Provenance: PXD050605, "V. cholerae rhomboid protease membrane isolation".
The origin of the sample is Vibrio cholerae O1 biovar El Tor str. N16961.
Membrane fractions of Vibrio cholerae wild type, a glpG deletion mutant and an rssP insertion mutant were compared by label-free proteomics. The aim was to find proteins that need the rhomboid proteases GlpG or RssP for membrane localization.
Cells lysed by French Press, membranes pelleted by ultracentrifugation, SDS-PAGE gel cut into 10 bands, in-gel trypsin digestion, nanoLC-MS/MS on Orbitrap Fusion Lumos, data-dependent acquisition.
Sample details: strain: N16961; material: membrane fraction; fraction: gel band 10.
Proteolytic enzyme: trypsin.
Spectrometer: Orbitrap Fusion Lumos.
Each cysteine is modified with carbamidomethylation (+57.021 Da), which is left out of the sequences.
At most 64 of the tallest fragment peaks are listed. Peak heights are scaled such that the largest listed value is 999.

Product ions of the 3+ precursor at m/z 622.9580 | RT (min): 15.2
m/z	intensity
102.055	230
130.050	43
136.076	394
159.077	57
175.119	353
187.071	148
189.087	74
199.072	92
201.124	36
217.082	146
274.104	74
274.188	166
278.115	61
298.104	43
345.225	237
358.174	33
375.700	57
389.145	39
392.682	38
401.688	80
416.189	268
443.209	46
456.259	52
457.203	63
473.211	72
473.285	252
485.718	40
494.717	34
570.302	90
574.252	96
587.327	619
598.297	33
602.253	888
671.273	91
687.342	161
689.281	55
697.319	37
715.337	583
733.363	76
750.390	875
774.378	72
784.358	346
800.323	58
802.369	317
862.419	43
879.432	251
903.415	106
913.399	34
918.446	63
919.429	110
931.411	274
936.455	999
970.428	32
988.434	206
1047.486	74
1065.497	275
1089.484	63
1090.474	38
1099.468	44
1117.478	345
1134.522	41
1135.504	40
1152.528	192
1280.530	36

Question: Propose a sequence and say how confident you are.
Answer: SRGN[Deamidated]GELSEGEYNQAVR
Confidence: strong

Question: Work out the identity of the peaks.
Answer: 936.46 y8, 602.25 b6, 750.39 y6, 587.33 y5, 715.34 b7, 136.08 Y immonium, 175.12 y1, 784.36 b8-H2O, 1117.48 b11, 802.37 b8, 1065.50 y9, 931.41 b9, 416.19 b4, 473.29 y4, 879.43 y7, 345.23 y3, 102.06 E immonium, 988.43 b10, 1152.53 y10, 274.19 y2, 687.34 a7, 187.07 int. GE, 217.08 int. SE, 919.43 y8-NH3, 903.42 a9, 199.07 int. SE-H2O, 570.30 y5-NH3, 401.69 b8++, 733.36 y6-NH3, 274.10 int. SEG, 1047.49 y9-H2O, 189.09 int. SE-CO, 473.21 b5, 774.38 a8, 1089.48 a11, 457.20 b9-H2O++, 918.45 y8-H2O, 278.12 int. YN, 375.70 y6++, 159.08 int. GE-CO, 689.28 b13-NH3++, 456.26 y4-NH3, 1099.47 b11-H2O, 1134.52 y10-H2O, 1135.50 y10-NH3, 485.72 b10-H2O++, 392.68 b8-H2O++, 1280.53 b12, 201.12 int. LS, 494.72 b10++, 913.40 b9-H2O, 358.17 b7++, 970.43 b10-H2O

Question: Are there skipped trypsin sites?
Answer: Cleavage was missed after R2, for a total of 1.

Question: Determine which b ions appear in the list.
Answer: b4, b5, b6, b7, b8, b9, b10, b11 and b12.

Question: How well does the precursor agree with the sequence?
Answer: Calculated m/z 622.9574 implies an error of +1.0 ppm.